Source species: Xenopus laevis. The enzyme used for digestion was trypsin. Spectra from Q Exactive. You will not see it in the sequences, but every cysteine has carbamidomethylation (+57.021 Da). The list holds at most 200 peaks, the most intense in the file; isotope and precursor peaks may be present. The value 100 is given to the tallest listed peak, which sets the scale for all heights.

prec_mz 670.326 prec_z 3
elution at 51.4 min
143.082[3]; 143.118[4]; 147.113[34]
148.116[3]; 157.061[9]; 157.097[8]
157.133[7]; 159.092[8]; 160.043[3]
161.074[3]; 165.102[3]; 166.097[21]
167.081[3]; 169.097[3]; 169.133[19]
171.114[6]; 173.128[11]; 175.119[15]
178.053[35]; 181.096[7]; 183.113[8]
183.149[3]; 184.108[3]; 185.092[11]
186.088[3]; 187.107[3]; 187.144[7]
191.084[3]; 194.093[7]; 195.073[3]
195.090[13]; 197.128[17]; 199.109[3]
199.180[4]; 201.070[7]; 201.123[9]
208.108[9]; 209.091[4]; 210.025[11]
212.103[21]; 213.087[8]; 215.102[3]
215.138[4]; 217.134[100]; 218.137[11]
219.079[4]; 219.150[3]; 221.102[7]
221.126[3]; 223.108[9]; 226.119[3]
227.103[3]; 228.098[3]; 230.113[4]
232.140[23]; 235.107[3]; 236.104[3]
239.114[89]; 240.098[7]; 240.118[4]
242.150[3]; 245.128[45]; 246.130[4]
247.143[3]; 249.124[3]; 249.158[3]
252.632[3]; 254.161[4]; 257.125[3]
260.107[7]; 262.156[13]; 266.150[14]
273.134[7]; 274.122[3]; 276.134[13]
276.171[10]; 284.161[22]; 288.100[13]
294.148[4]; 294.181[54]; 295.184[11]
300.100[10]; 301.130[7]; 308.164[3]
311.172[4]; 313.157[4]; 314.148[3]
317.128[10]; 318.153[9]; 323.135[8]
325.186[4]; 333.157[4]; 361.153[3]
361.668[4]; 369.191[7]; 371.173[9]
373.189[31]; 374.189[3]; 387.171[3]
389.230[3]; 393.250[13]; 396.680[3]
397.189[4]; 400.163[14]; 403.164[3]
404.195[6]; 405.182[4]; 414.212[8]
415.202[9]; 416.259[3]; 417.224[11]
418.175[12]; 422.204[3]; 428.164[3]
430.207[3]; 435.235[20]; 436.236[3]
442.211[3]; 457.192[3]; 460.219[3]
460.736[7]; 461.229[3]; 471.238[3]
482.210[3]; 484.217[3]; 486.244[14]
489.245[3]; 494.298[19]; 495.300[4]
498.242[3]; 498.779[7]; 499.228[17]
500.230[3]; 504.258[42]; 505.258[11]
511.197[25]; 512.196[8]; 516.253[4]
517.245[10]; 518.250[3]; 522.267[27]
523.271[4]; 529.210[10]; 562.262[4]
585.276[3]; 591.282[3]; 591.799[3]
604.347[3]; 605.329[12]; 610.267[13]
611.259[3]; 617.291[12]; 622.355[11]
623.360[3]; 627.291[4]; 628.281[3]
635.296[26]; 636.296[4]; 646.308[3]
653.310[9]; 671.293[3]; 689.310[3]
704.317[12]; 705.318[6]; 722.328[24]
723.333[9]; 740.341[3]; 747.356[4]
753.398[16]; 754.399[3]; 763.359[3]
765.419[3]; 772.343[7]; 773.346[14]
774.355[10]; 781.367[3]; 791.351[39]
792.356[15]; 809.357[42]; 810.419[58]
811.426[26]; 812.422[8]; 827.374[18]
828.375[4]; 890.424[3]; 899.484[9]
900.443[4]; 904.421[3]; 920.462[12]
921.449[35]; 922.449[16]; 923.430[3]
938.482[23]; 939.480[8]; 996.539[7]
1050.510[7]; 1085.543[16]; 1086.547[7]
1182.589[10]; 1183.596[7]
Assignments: 147.113 (y(1) +K); 294.181 (y(2) +F); 393.250 (y(3) +V); 197.128 (y(3)^2+); 494.298 (y(4) +T); 622.355 (y(5) +Q); 753.398 (y(6) +M); 810.419 (y(7) +G); 938.482 (y(8) +Q); 1085.543 (y(9) +F); 1182.589 (y(10) +P); 591.799 (y(10)^2+); 239.114 (b(2) +HT); 435.235 (b(4) +PV); 522.267 (b(5) +S); 653.310 (b(6) +M); 740.341 (b(7) +S); 827.374 (b(8) +S); 276.171 (y(2)-H2O); 604.347 (y(5)-H2O); 605.329 (y(5)-NH3); 920.462 (y(8)-H2O); 921.449 (y(8)-NH3); 460.736 (y(8)-H2O^2+); 461.229 (y(8)-NH3^2+); 221.102 (b(2)-H2O); 318.153 (b(3)-H2O); 417.224 (b(4)-H2O); 504.258 (b(5)-H2O); 252.632 (b(5)-H2O^2+); 635.296 (b(6)-H2O); 722.328 (b(7)-H2O); 361.668 (b(7)-H2O^2+); 809.357 (b(8)-H2O); 405.182 (b(8)-H2O^2+); 923.430 (b(17)-NH3^2+); 157.097 (internal SP-CO); 167.081 (internal SP-H2O); 169.097 (internal VS-H2O); 171.114 (internal TP-CO); 173.128 (internal TV-CO); 181.096 (internal TP-H2O); 183.113 (internal TV-H2O); 185.092 (internal SP); 186.088 (internal QG); 187.107 (internal VS); 191.084 (internal SM-CO); 199.109 (internal TP); 201.070 (internal SM-H2O); 201.123 (internal TV); 212.103 (internal QT-H2O); 217.134 (internal PF-CO); 219.079 (internal SM); 219.150 (internal VF-CO); 230.113 (internal QT); 245.128 (internal PF); 247.143 (internal VF); 260.107 (internal MQ); 266.150 (internal PVS-H2O); 276.134 (internal FQ); 284.161 (internal PVS); 317.128 (internal QGM); 333.157 (internal FQG); 361.153 (internal MQT); 373.189 (internal PFQ); 403.164 (internal MSSP); 415.202 (internal PVSM); 418.175 (internal GMQT); 430.207 (internal PFQG); 460.219 (internal SPFQ); 689.310 (internal PFQGMQ); 148.116 (y(1) isotope); 218.137 (internal PF-CO isotope); 240.118 (b(2) isotope); 246.130 (internal PF isotope); 295.184 (y(2) isotope); 374.189 (internal PFQ isotope); 436.236 (b(4) isotope); 495.300 (y(4) isotope); 505.258 (b(5)-H2O isotope); 523.271 (b(5) isotope); 623.360 (y(5) isotope); 636.296 (b(6)-H2O isotope); 723.333 (b(7)-H2O isotope); 754.399 (y(6) isotope); 811.426 (y(7) isotope); 828.375 (b(8) isotope); 922.449 (y(8)-NH3 isotope); 939.480 (y(8) isotope); 1086.547 (y(9) isotope); 1183.596 (y(10) isotope)
Possible peptides:
  HTPVSMSSPFQGMQTVFK	99%
PTMs: none
Elemental formula: C89H137N23O26S2
Theoretical neutral mass: 2007.9547 Da
Share of listed intensity explained: 62%
Measured neutral mass: 2007.956 Da